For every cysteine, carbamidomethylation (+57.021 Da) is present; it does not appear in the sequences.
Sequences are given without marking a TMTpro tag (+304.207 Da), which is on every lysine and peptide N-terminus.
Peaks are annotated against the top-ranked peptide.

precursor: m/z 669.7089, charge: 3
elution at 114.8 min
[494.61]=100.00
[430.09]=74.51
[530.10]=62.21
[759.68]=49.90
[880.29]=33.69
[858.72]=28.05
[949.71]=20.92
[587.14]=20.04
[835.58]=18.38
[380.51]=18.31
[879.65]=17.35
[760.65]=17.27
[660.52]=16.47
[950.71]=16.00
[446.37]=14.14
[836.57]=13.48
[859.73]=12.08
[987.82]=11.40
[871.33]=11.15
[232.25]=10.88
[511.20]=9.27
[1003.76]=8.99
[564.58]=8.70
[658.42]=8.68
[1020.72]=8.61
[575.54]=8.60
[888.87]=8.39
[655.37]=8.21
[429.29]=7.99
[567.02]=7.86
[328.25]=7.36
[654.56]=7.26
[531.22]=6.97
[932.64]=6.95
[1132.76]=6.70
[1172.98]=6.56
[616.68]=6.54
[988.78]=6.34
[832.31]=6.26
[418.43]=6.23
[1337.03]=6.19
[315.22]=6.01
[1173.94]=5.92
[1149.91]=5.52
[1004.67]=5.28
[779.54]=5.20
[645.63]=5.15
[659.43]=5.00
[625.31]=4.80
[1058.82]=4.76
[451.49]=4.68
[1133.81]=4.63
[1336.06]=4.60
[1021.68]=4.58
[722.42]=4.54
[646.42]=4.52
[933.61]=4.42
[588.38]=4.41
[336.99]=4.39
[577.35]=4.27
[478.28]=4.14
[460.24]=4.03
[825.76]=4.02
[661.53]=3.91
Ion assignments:
- 232.25: y2+ +GR
- 446.37: y4+ +TL
- 336.99: y6++ +PE
- 835.58: y7+ +Y
- 949.71: y8+ +N
- 1020.72: y9+ +A
- 511.20: y9++
- 660.52: b3+ +IIE
- 759.68: b4+ +V
- 380.51: b4++
- 858.72: b5+ +V
- 430.09: b5++
- 987.82: b6+ +E
- 494.61: b6++
- 1058.82: b7+ +A
- 530.10: b7++
- 1172.98: b8+ +N
- 587.14: b8++
- 832.31: b12++
- 888.87: b13++ +L
- 654.56: y6-H2O+
- 932.64: y8-NH3+
- 879.65: b13-H2O++
- 575.54: y5+ or y10++
- 661.53: b3+ isotope
- 760.65: b4+ isotope
- 859.73: b5+ isotope
- 933.61: y8-NH3+ isotope
- 950.71: y8+ isotope
- 988.78: b6+ isotope
- 1021.68: y9+ isotope
- 1173.94: b8+ isotope
Best candidate: IIEVVEANYPETLGR
Reliability: 99%
PTMs: only the fixed ones; Calculated monoisotopic mass: 2006.1009 Da; Precursor mass error: +2.0 ppm; Intensity explained: 72%; Bond coverage: 10 of 14

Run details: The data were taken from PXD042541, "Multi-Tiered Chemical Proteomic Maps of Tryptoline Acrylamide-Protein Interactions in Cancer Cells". The sample was taken from Homo sapiens. Sample details: strain: Ramos; material: cells. Protein digestion was performed with trypsin. Fragmentation by CID. Fragment masses are of low resolution, good to about 0.5 m/z.